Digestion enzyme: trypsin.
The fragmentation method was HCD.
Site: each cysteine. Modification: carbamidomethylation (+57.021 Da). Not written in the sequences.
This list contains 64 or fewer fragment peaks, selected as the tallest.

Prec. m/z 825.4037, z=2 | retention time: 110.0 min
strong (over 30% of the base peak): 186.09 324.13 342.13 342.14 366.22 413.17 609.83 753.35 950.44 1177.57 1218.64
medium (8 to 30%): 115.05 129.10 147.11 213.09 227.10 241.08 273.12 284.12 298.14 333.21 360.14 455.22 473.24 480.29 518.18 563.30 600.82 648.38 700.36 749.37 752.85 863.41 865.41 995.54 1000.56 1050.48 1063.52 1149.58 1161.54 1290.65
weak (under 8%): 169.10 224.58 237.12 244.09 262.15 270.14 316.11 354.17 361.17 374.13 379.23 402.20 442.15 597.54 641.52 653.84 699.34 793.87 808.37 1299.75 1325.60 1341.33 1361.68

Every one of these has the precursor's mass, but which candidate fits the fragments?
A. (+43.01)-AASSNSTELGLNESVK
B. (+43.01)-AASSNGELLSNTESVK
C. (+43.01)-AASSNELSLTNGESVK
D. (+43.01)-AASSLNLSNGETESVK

The answer is (+43.01)-AASSLNLSNGETESVK, option D. The b and y ion matches total 6 for A, 7 for B, 6 for C and 14 for D.

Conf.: firm, 99%
What each peak is: 115.05 (b1); 129.10 (y1-18); 147.11 (y1); 186.09 (b2); 273.12 (b3); 333.21 (y3); 342.13 (internal ETE-18); 342.14 (b4-18); 360.14 (internal ETE); 402.20 (internal SSLN); 455.22 (b5-18); 473.24 (b5); 563.30 (y5); 700.36 (b7); 749.37 (y7); 863.41 (y8); 950.44 (y9); 1063.52 (y10); 1177.57 (y11); 1290.65 (y12)